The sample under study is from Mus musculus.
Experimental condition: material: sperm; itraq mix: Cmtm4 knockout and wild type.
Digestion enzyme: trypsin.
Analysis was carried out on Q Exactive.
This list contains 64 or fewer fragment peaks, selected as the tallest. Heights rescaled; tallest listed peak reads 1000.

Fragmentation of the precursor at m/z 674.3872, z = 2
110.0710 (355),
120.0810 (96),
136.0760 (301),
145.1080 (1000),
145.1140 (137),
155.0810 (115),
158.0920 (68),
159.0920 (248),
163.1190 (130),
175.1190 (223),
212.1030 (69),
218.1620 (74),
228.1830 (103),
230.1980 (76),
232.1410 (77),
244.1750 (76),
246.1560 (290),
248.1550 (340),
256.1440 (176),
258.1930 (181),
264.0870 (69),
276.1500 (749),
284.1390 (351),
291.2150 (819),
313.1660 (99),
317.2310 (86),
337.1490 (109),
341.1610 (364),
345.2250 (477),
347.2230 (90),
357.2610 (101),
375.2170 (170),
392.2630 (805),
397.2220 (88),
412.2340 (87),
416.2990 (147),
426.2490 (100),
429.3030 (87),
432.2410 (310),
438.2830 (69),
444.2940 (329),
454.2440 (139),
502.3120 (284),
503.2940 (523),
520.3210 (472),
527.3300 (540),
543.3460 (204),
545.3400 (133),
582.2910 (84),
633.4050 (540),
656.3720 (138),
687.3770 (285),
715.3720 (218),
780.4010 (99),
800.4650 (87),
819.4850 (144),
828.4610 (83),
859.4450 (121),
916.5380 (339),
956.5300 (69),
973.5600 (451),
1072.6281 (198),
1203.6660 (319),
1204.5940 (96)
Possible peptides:
- (itraq4)-MVGPWIQTK(itraq4) (confidence 99%)
Calculated monoisotopic mass: 1346.7624 Da; Precursor mass error: -1.9 ppm; Bonds covered: 8 of 8; Protein: Alpha-actinin-4 (Actn4, P57780); Measured neutral mass: 1346.760 Da; Cleavage: one end was not made by the enzyme
Interpreted peaks: 291.22 -> y1 +K(itraq4); 392.26 -> y2 +T; 520.32 -> y3 +Q; 633.41 -> y4 +I; 819.49 -> y5 +W; 916.54 -> y6 +P; 973.56 -> y7 +G; 1072.63 -> y8 +V; 276.15 -> b1 +(itraq4)-M; 375.22 -> b2 +V; 432.24 -> b3 +G; 715.37 -> b5 +PW; 828.46 -> b6 +I; 502.31 -> y3-H2O; 503.29 -> y3-NH3; 248.16 -> a1; 347.22 -> a2; 687.38 -> a5; 800.47 -> a6; 155.08 -> internal GP; 256.14 -> internal PW-CO; 284.14 -> internal PW; 341.16 -> internal GPW; 397.22 -> internal PWI; 454.24 -> internal GPWI; 159.09 -> imm. W; 145.11 -> intact tag